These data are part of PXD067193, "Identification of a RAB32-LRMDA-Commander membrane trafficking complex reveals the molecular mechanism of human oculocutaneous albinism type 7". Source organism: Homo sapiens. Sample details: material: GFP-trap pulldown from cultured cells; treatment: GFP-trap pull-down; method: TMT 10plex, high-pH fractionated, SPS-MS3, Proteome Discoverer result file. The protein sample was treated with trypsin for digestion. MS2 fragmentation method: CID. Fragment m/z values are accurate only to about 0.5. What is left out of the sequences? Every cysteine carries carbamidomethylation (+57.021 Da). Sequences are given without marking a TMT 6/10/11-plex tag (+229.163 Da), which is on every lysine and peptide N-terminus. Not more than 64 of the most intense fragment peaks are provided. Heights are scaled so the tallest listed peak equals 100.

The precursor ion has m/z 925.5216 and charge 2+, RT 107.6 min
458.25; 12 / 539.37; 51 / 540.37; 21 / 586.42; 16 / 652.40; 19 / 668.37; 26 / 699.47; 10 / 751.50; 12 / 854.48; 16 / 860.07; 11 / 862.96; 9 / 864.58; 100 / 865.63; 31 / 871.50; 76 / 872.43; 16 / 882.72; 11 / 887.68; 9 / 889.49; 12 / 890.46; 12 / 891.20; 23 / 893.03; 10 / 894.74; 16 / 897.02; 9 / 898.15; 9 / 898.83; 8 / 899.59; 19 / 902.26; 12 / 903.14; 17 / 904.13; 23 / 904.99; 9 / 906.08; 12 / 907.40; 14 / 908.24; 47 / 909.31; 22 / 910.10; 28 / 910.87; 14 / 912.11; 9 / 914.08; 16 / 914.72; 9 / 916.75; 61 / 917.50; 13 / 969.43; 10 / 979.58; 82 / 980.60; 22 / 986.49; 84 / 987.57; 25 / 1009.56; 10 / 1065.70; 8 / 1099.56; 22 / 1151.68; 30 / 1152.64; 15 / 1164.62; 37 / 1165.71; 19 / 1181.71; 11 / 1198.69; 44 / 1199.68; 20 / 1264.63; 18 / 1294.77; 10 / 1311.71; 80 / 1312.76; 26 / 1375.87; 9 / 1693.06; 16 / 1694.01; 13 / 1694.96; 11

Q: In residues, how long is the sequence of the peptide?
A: Residues: 15.

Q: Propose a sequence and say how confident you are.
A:
1. NNQLGDDLVLPGLPR, very high

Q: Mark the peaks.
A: {"y8": 864.58, "b7": 986.49, "y9": 979.58, "b10": 1311.71, "b6": 871.50, "parent-H2O 2+": 916.75, "y5": 539.37, "b9": 1198.69, "y8 13C": 865.63, "y11": 1151.68, "b10 13C": 1312.76, "b7 13C": 987.57, "y9 13C": 980.60, "b8": 1099.56, "y5 13C": 540.37, "b9 13C": 1199.68, "y6": 652.40, "y12": 1264.63, "b6 13C": 872.43, "b3": 586.42, "b6-NH3": 854.48, "y11 13C": 1152.64, "y7": 751.50, "b2": 458.25, "b9-NH3": 1181.71, "b4": 699.47, "b10-NH3": 1294.77, "b7-NH3": 969.43}

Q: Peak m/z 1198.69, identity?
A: The peak at m/z 1198.69 is the ion b9, which here means the first 9 residues (NNQLGDDLV), charge 1+.